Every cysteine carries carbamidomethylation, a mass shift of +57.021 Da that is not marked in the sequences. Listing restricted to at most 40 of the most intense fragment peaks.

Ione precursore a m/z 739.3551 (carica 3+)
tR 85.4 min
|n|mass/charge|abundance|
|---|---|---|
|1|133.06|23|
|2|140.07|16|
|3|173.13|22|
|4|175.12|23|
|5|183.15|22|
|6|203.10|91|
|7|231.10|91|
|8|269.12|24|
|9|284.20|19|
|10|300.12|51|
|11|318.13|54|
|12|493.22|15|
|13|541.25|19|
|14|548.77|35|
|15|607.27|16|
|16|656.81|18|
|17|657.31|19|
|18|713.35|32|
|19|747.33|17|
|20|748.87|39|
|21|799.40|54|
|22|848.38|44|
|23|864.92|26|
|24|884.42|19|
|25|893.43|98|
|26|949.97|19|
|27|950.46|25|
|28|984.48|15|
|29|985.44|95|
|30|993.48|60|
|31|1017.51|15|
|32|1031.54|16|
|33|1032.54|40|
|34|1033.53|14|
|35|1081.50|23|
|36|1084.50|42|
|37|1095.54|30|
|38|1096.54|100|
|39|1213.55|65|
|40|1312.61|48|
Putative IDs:
1. TESLGMTALVEVHTEQEADR, probability 99%
Modifications: none; Molecular formula: C91H150N26O36S; Precursor error: +0.4 ppm; Explained intensity: 73%; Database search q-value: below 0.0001
Labelled peaks: 175.12 y1; 203.10 a2; 231.10 b2; 284.20 int. ALV; 300.12 b3-H2O; 318.13 b3; 493.22 y8++; 607.27 y10++; 656.81 y11++; 657.31 y11++ M+1; 713.35 y12++; 747.33 y6; 748.87 y13++; 799.40 y14++; 848.38 y7; 864.92 y15++; 884.42 y16-H2O++; 893.43 y16++; 949.97 y17++; 950.46 y17++ M+1; 984.48 y18-H2O++; 985.44 y8; 993.48 y18++; 1084.50 y9; 1213.55 y10; 1312.61 y11

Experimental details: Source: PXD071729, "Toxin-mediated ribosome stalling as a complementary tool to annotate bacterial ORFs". The biological material was derived from Mycobacterium tuberculosis H37Rv. The digesting enzyme was trypsin. Data were collected on Orbitrap Eclipse.